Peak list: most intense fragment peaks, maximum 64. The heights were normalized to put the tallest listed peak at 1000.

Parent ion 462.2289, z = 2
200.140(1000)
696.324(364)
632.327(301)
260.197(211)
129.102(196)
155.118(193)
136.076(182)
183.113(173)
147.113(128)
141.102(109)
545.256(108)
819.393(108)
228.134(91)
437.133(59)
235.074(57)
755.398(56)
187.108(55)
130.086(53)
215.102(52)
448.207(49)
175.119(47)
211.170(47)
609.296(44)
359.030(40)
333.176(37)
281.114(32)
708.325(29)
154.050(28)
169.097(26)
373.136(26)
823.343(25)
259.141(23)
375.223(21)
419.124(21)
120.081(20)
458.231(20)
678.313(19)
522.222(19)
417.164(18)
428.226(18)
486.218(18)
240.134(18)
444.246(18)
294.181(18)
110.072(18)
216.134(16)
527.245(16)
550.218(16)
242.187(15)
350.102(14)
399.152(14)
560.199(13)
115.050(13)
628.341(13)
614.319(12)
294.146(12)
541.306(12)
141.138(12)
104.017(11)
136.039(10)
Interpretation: NISM[+15.9949]SDLK
P(correct): 99%
Other contenders: -
Modifications: oxidation on M4
Theoretical neutral mass: 922.4430 Da
Error: +0.3 ppm
Taxon: Bacillus subtilis
Observed mass: 922.443 Da
Residues whose order the peaks leave open: N1-I2, M4-S5
Peak annotations: 129.102 = y1-H2O | 130.086 = y1-NH3 | 147.113 = y1 | 200.140 = a2 | 228.134 = b2 | 235.074 = SM[+15.9949] internal | 242.187 = y2-H2O | 260.197 = y2 | 350.102 = M[+15.9949]SD internal | 375.223 = y3 | 437.133 = SM[+15.9949]SD internal | 444.246 = y4-H2O | 609.296 = y5 | 632.327 = y6-CH4SO | 678.313 = y6-H2O | 696.324 = y6

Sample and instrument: The sample was sourced from Bacillus subtilis subsp. subtilis str. 168. Experimental condition: strain: 168. Enzyme: trypsin. For these measurements the instrument was Q Exactive.